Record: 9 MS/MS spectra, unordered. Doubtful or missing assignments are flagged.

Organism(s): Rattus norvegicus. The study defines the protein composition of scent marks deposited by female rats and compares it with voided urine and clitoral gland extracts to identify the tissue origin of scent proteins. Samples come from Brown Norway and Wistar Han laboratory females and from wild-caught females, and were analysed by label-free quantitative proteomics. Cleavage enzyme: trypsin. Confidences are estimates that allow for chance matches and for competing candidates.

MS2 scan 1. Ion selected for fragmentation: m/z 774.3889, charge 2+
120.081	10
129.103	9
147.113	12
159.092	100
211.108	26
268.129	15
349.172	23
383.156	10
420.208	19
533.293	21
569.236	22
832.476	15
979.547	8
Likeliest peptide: LN[Ammonia-loss]GDWFSIVLASDK
Probability: 75%
Peak assignments:
120.081	10	F immonium
129.103	9	y1-H2O+
147.113	12	y1+
159.092	100	W immonium
211.108	26	b2+
268.129	15	b3+
349.172	23	y3+
383.156	10	b4+
420.208	19	y4+
533.293	21	y5+
569.236	22	b5+
832.476	15	y8+
979.547	8	y9+

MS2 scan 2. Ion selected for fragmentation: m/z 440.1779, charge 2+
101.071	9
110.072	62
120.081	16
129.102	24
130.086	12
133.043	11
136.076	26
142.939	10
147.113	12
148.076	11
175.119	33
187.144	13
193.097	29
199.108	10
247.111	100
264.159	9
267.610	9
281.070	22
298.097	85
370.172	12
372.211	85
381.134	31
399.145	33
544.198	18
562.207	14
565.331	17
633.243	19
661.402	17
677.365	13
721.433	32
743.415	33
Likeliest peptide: C[Carbamidomethyl]HTYAPM
Probability: 95%
Theoretical neutral mass: 878.3415 Da; Mass error: -0.3 ppm; Bond coverage: 4 of 6; Specificity: one end was not made by the enzyme; Order taken from the database: C1-H2, P6-M7
Peak assignments:
101.071	9	?
110.072	62	H immonium
120.081	16	?
129.102	24	?
130.086	12	?
133.043	11	a1+
136.076	26	Y immonium
142.939	10	?
147.113	12	?
148.076	11	?
175.119	33	?
187.144	13	?
193.097	29	?
199.108	10	?
247.111	100	y2+
264.159	9	?
267.610	9	?
281.070	22	?
298.097	85	b2+
370.172	12	?
372.211	85	?
381.134	31	b3-H2O+
399.145	33	b3+
544.198	18	b4-H2O+
562.207	14	b4+
565.331	17	?
633.243	19	b5+
661.402	17	?
677.365	13	?
721.433	32	?
743.415	33	?

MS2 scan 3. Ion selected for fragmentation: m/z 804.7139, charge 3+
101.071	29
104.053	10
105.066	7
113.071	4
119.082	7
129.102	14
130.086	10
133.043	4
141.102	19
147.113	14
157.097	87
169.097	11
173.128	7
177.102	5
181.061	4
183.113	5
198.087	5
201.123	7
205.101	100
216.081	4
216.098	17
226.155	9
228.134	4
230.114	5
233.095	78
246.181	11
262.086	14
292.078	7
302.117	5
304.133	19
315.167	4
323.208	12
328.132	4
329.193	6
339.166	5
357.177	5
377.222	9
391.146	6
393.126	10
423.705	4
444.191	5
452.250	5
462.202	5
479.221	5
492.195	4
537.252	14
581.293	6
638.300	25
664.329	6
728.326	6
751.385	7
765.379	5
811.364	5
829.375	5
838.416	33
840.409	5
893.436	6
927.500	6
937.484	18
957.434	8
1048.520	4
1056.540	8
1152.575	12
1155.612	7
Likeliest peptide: TMAPPKEEM[Oxidation]TQSQVSITC[Carbamidomethyl]MVK
Probability: 99%
Theoretical neutral mass: 2411.1205 Da; Mass error: -0.3 ppm; Bond coverage: 12 of 20; Specificity: one end was not made by the enzyme; Order taken from the database: T1-M2, P4-E7, E8-Q11, S12-Q13
Peak assignments:
101.071	29	Q immonium
104.053	10	M immonium
105.066	7	?
113.071	4	?
119.082	7	?
129.102	14	y1-H2O+
130.086	10	y1-NH3+
133.043	4	C(cam) immonium
141.102	19	int AP-CO
147.113	14	y1+
157.097	87	?
169.097	11	int AP
173.128	7	int SI-CO
177.102	5	?
181.061	4	?
183.113	5	int SI-H2O
198.087	5	int QS-H2O
201.123	7	int SI
205.101	100	a2+
216.081	4	?
216.098	17	int QS
226.155	9	int PK
228.134	4	int QV
230.114	5	int TQ
233.095	78	b2+
246.181	11	y2+
262.086	14	int TC[Carbamidomethyl]
292.078	7	int C[Carbamidomethyl]M
302.117	5	?
304.133	19	b3+
315.167	4	int SQV
323.208	12	int PPK
328.132	4	?
329.193	6	?
339.166	5	?
357.177	5	?
377.222	9	y3+
391.146	6	int C[Carbamidomethyl]MV
393.126	10	int TC[Carbamidomethyl]M
423.705	4	?
444.191	5	?
452.250	5	int PPKE
462.202	5	int SITC[Carbamidomethyl]
479.221	5	?
492.195	4	int TC[Carbamidomethyl]MV
537.252	14	y4+
581.293	6	int PPKEE
638.300	25	y5+
664.329	6	?
728.326	6	int PPKEEM[Oxidation]
751.385	7	y6+
765.379	5	?
811.364	5	?
829.375	5	y14++
838.416	33	y7+
840.409	5	?
893.436	6	?
927.500	6	?
937.484	18	y8+
957.434	8	?
1048.520	4	y9-NH3+
1056.540	8	?
1152.575	12	y10+
1155.612	7	?

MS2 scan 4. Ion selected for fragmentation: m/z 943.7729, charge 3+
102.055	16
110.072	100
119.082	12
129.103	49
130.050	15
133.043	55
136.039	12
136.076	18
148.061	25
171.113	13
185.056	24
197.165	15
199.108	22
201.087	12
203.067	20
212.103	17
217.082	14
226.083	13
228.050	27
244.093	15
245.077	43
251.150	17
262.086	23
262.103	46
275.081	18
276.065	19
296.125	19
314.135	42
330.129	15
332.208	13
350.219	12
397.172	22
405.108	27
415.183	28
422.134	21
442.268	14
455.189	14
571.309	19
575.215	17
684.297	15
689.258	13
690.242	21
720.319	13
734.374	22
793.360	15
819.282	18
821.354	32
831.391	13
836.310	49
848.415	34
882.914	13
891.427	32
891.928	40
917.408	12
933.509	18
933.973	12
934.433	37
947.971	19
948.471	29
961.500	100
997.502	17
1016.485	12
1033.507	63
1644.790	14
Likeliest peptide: KLAEEYNIPNENTQHLVPTDTC[Carbamidomethyl]NQ[Deamidated]
Probability: 50%
Runners-up: KLAEEYNIPNENTQHLVPTDTC[Carbamidomethyl]N[Deamidated]Q 50%
Source protein: Odorant-binding protein (Obp1f, P08937); Residues: 149-172
Peak assignments (first sequence):
102.055	16	E immonium
110.072	100	H immonium
119.082	12	?
129.103	49	?
130.050	15	y1-H2O+
133.043	55	C(cam) immonium
136.039	12	?
136.076	18	Y immonium
148.061	25	y1+
171.113	13	int PT-CO
185.056	24	?
197.165	15	?
199.108	22	int PT
201.087	12	int AE
203.067	20	?
212.103	17	int PN
217.082	14	int TD
226.083	13	?
228.050	27	?
244.093	15	y2-H2O+
245.077	43	y2-NH3+
251.150	17	int HL
262.086	23	int TC[Carbamidomethyl]
262.103	46	y2+
275.081	18	int C[Carbamidomethyl]N
276.065	19	?
296.125	19	int PTD-H2O
314.135	42	int PTD
330.129	15	int AEE
332.208	13	?
350.219	12	int HLV
397.172	22	?
405.108	27	y3-NH3+
415.183	28	int PTDT
422.134	21	y3+
442.268	14	b4+
455.189	14	int PNEN
571.309	19	b5+
575.215	17	int PTDTC[Carbamidomethyl]
684.297	15	int PNENTQ
689.258	13	int PTDTC[Carbamidomethyl]N
690.242	21	?
720.319	13	?
734.374	22	b6+
793.360	15	?
819.282	18	y7-NH3+
821.354	32	?
831.391	13	b7-NH3+
836.310	49	y7+
848.415	34	b7+
882.914	13	b15-NH3++
891.427	32	b15++
891.928	40	b15++ 13C
917.408	12	?
933.509	18	a8+
933.973	12	?
934.433	37	?
947.971	19	b16++
948.471	29	b16++ 13C
961.500	100	b8+
997.502	17	b17++
1016.485	12	?
1033.507	63	?
1644.790	14	b14+

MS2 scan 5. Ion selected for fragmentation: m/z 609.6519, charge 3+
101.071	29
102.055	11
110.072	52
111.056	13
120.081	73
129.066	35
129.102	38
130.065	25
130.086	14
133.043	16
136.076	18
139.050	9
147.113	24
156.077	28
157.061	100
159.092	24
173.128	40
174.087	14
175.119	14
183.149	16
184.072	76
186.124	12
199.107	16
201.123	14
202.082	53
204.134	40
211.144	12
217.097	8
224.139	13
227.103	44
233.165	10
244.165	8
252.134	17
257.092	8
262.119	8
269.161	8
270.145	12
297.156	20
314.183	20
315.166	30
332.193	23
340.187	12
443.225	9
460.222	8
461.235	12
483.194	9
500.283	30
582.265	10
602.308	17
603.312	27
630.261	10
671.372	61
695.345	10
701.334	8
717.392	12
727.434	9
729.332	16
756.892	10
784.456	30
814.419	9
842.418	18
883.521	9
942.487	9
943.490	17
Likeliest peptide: [Carbamidomethyl]-GSIFNSGSHVLPLEQGK
Probability: 75%
Peak assignments:
101.071	29	Q immonium
102.055	11	E immonium
110.072	52	H immonium
111.056	13	?
120.081	73	F immonium
129.066	35	?
129.102	38	y1-H2O+
130.065	25	?
130.086	14	y1-NH3+
133.043	16	?
136.076	18	?
139.050	9	?
147.113	24	y1+
156.077	28	?
157.061	100	?
159.092	24	?
173.128	40	?
174.087	14	a2+
175.119	14	?
183.149	16	?
184.072	76	b2-H2O+
186.124	12	y2-H2O+
199.107	16	?
201.123	14	?
202.082	53	b2+
204.134	40	y2+
211.144	12	?
217.097	8	?
224.139	13	?
227.103	44	?
233.165	10	?
244.165	8	?
252.134	17	?
257.092	8	?
262.119	8	?
269.161	8	?
270.145	12	?
297.156	20	b3-H2O+
314.183	20	y3-H2O+
315.166	30	b3+
332.193	23	y3+
340.187	12	int PLE
443.225	9	y4-H2O+
460.222	8	?
461.235	12	y4+
483.194	9	?
500.283	30	?
582.265	10	?
602.308	17	?
603.312	27	?
630.261	10	?
671.372	61	y6+
695.345	10	?
701.334	8	?
717.392	12	?
727.434	9	?
729.332	16	?
756.892	10	y14++
784.456	30	y7+
814.419	9	?
842.418	18	?
883.521	9	y8+
942.487	9	?
943.490	17	?

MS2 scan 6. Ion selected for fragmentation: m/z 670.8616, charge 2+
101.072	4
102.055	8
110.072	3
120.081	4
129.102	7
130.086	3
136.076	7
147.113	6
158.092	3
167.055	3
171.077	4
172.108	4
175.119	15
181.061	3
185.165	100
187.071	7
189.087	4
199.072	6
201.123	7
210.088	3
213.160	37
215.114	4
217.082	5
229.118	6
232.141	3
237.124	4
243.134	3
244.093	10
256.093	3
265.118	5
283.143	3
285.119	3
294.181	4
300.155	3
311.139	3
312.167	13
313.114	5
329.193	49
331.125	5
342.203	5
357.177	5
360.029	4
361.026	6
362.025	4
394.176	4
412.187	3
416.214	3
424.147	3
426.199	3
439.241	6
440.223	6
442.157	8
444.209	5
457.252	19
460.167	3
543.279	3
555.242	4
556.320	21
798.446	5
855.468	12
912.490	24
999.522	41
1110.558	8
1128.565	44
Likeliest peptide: unassigned

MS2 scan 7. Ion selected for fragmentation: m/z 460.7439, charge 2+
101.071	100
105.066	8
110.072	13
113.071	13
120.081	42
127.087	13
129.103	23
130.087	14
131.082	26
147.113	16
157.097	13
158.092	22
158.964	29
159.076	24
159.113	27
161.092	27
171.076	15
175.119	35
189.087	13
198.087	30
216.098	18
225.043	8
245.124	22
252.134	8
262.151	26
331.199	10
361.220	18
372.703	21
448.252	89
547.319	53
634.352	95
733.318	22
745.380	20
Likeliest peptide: ASQSVSVSR
Probability: 75%
Peak assignments:
101.071	100	Q immonium
105.066	8	?
110.072	13	?
113.071	13	?
120.081	42	?
127.087	13	?
129.103	23	?
130.087	14	?
131.082	26	a2+
147.113	16	?
157.097	13	?
158.092	22	y1-NH3+
158.964	29	?
159.076	24	b2+
159.113	27	?
161.092	27	?
171.076	15	?
175.119	35	y1+
189.087	13	?
198.087	30	int SQ-H2O
216.098	18	int SQ
225.043	8	?
245.124	22	y2-NH3+
252.134	8	?
262.151	26	y2+
331.199	10	?
361.220	18	y3+
372.703	21	y7-H2O++
448.252	89	y4+
547.319	53	y5+
634.352	95	y6+
733.318	22	?
745.380	20	y7-NH3+

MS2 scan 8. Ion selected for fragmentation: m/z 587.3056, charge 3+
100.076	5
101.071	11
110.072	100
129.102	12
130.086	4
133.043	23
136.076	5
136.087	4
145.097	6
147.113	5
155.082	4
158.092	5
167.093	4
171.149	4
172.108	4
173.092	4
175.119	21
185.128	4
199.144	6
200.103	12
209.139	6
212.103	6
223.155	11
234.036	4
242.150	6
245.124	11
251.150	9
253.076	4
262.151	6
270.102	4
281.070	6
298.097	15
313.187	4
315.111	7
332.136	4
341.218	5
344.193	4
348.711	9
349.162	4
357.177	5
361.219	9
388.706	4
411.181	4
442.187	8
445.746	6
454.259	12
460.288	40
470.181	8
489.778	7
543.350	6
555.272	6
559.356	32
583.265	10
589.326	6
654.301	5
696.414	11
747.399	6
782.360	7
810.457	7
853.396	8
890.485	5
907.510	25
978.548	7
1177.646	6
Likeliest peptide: ATC[Carbamidomethyl]HLAQAPNHVVVSR
Probability: 99%
Theoretical neutral mass: 1758.8948 Da; Mass error: +0.1 ppm; Bond coverage: 13 of 15; Specificity: one end was not made by the enzyme; Order taken from the database: A1-T2, C3-H4
Peak assignments:
100.076	5	?
101.071	11	Q immonium
110.072	100	H immonium
129.102	12	?
130.086	4	?
133.043	23	C(cam) immonium
136.076	5	?
136.087	4	?
145.097	6	a2+
147.113	5	?
155.082	4	b2-H2O+
158.092	5	y1-NH3+
167.093	4	?
171.149	4	int VV-CO
172.108	4	y3-H2O++
173.092	4	b2+
175.119	21	y1+
185.128	4	int LA
199.144	6	int VV
200.103	12	int AQ
209.139	6	?
212.103	6	int PN
223.155	11	int HL-CO
234.036	4	?
242.150	6	?
245.124	11	y2-NH3+
251.150	9	int HL
253.076	4	?
262.151	6	y2+
270.102	4	int C[Carbamidomethyl]H-CO
281.070	6	?
298.097	15	int C[Carbamidomethyl]H
313.187	4	int LAQ
315.111	7	b3-H2O+
332.136	4	?
341.218	5	?
344.193	4	y3-NH3+
348.711	9	y6++
349.162	4	int PNH
357.177	5	?
361.219	9	y3+
388.706	4	?
411.181	4	int C[Carbamidomethyl]HL
442.187	8	a4+
445.746	6	y8-NH3++
454.259	12	y8++
460.288	40	y4+
470.181	8	b4+
489.778	7	y9++
543.350	6	?
555.272	6	a5+
559.356	32	y5+
583.265	10	b5+
589.326	6	y11++
654.301	5	b6+
696.414	11	y6+
747.399	6	?
782.360	7	b7+
810.457	7	y7+
853.396	8	b8+
890.485	5	y8-NH3+
907.510	25	y8+
978.548	7	y9+
1177.646	6	y11+

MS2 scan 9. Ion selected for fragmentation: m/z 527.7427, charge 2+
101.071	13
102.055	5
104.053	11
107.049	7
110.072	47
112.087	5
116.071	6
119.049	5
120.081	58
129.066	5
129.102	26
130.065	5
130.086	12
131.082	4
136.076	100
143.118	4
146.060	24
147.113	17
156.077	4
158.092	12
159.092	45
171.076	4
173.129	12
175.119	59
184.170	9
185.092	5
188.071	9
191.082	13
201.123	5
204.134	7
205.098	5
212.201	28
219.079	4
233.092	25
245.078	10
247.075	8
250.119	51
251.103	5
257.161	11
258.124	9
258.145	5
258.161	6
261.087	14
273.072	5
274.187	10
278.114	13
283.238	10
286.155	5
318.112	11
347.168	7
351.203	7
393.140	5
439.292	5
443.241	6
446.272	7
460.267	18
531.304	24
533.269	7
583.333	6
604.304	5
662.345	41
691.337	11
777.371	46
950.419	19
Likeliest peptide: DYNMAWVR
Probability: 99%
Theoretical neutral mass: 1053.4702 Da; Mass error: +0.6 ppm; Bond coverage: 5 of 7; Specificity: one end was not made by the enzyme; Order taken from the database: D1-N3
Peak assignments:
101.071	13	?
102.055	5	?
104.053	11	M immonium
107.049	7	?
110.072	47	?
112.087	5	R-NH3 immonium
116.071	6	?
119.049	5	?
120.081	58	?
129.066	5	?
129.102	26	?
130.065	5	?
130.086	12	?
131.082	4	?
136.076	100	Y immonium
143.118	4	?
146.060	24	?
147.113	17	?
156.077	4	?
158.092	12	y1-NH3+
159.092	45	W immonium
171.076	4	?
173.129	12	?
175.119	59	y1+
184.170	9	?
185.092	5	?
188.071	9	?
191.082	13	?
201.123	5	?
204.134	7	?
205.098	5	?
212.201	28	?
219.079	4	?
233.092	25	?
245.078	10	?
247.075	8	?
250.119	51	?
251.103	5	a2+
257.161	11	y2-NH3+
258.124	9	?
258.145	5	?
258.161	6	?
261.087	14	b2-H2O+
273.072	5	?
274.187	10	y2+
278.114	13	?
283.238	10	?
286.155	5	?
318.112	11	?
347.168	7	?
351.203	7	?
393.140	5	b3+
439.292	5	?
443.241	6	y3-NH3+
446.272	7	?
460.267	18	y3+
531.304	24	y4+
533.269	7	?
583.333	6	?
604.304	5	?
662.345	41	y5+
691.337	11	?
777.371	46	?
950.419	19	?